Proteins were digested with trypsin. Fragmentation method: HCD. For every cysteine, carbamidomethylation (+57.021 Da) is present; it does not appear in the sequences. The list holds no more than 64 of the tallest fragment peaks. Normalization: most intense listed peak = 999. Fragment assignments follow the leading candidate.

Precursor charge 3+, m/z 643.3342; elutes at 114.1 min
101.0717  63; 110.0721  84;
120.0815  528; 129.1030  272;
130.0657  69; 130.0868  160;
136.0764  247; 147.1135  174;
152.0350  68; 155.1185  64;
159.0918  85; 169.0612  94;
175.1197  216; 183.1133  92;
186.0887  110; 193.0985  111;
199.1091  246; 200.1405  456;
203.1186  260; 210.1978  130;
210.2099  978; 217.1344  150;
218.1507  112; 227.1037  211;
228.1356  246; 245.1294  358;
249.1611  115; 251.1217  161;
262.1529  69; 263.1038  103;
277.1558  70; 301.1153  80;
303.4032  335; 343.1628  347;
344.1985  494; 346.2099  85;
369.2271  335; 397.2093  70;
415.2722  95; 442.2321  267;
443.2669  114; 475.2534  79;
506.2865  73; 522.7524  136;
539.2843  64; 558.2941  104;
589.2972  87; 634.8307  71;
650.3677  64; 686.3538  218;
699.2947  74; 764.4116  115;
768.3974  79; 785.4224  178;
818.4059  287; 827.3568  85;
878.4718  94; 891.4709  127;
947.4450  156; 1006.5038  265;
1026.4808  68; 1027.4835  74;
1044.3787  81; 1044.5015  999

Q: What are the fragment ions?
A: [(147.1135, "y1"), (218.1507, "y2"), (346.2099, "y3"), (475.2534, "y4"), (589.2972, "y5"), (818.4059, "y7"), (947.4450, "y8"), (1044.5015, "y9"), (522.7524, "y9++"), (228.1356, "b2"), (343.1628, "b3"), (442.2321, "b4"), (539.2843, "b5"), (686.3538, "b6"), (785.4224, "b7"), (129.1030, "y1-H2O"), (130.0868, "y1-NH3"), (1026.4808, "y9-H2O"), (768.3974, "b7-NH3"), (200.1405, "a2"), (199.1091, "internal PE-CO"), (217.1344, "internal PF-CO"), (227.1037, "internal PE"), (245.1294, "internal PF"), (344.1985, "internal VPF"), (443.2669, "internal VPFV"), (699.2947, "internal PETQNE"), (101.0717, "Imm-Q"), (120.0815, "Imm-F"), (1027.4835, "y9-H2O isotope")]

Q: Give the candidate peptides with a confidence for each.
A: NIDVPFVVPETQNEQAK
Est. probability: 99%